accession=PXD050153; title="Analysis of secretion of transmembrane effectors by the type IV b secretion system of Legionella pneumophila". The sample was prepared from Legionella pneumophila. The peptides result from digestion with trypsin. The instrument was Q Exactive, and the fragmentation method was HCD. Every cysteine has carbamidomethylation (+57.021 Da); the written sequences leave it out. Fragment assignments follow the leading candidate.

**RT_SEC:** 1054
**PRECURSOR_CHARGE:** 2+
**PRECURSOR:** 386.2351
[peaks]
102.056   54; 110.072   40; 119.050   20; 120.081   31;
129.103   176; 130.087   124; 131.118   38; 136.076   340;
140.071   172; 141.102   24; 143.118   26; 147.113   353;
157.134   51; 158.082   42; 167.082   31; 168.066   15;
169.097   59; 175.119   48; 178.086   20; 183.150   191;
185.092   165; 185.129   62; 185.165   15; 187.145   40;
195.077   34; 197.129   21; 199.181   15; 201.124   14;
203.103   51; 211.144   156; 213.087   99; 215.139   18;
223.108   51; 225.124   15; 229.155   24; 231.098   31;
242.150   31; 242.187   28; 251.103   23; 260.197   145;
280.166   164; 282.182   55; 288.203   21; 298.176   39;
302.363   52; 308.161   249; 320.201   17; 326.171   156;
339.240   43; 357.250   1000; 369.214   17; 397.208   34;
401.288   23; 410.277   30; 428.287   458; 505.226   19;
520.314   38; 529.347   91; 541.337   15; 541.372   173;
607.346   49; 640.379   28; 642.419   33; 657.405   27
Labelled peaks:
102.056: a1
129.103: y1-18
130.087: y1-17
141.102: int AP-28
147.113: y1
157.134: int LA-28
169.097: int AP
183.150: int PL-28
185.129: int LA
187.145: int TL-28
197.129: int TL-18
203.103: a2
211.144: int PL
213.087: b2-18
215.139: int TL
231.098: b2
242.187: y2-18
260.197: y2
282.182: int LAP
326.171: b3-18
339.240: y3-18
357.250: y3
397.208: b4-18
410.277: y4-18
428.287: y4
541.372: y5
607.346: b6-18
642.419: y6
Potential peptides:
  ETLAPLK	0.99
Molecular formula: C35H62N8O11
Bond coverage: 6 of 6
Observed mass: 770.456 Da
Cleavage: one end was not made by the enzyme